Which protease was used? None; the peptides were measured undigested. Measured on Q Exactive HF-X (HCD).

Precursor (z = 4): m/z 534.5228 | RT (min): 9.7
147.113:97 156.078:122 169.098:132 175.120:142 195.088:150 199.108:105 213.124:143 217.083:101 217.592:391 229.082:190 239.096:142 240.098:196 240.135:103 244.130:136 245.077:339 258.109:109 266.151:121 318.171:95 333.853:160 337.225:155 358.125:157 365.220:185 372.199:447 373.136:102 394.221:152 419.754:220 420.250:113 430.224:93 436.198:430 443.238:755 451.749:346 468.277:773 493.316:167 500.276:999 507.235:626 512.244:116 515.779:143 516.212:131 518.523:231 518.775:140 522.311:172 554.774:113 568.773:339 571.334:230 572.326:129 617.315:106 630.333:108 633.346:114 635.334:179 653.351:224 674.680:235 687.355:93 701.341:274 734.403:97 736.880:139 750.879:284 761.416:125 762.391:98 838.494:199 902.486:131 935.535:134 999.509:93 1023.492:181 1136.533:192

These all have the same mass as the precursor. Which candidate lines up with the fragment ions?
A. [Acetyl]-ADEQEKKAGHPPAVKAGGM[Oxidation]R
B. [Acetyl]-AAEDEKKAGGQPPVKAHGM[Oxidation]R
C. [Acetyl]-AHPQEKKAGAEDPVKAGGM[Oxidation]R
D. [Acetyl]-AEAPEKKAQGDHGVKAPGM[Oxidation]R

[Acetyl]-ADEQEKKAGHPPAVKAGGM[Oxidation]R, listed as A. Tally of matched b and y ions: 17 for A, 2 for B, 9 for C and 2 for D.

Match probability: 99%
What each peak is:
mz,ion
169.098,int(PA)
175.120,y1+
195.088,int(GH)
217.083,int(DE-CO)
229.082,b2+
240.098,int(EQ-H2O)
245.077,int(DE)
258.109,int(EQ)
266.151,int(PPA)
318.171,y6++
333.853,y10+++
358.125,b3+
365.220,int(PPAV)
372.199,y4-CH4SO+
373.136,int(DEQ)
394.221,int(KAGH)
436.198,y4+
443.238,y9-NH3++
451.749,y9++
468.277,y10-CH4SO++
493.316,int(PPAVK)
500.276,y10++
507.235,y5+
518.523,p-CH4SO++++
518.775,p-CH4SO++++ iso1
568.773,b10++
571.334,y6-CH4SO+
635.334,y6+
674.680,y19+++
701.341,b13++
734.403,y7+
750.879,b14++
838.494,y9-CH4SO+
902.486,y9+
1136.533,b10+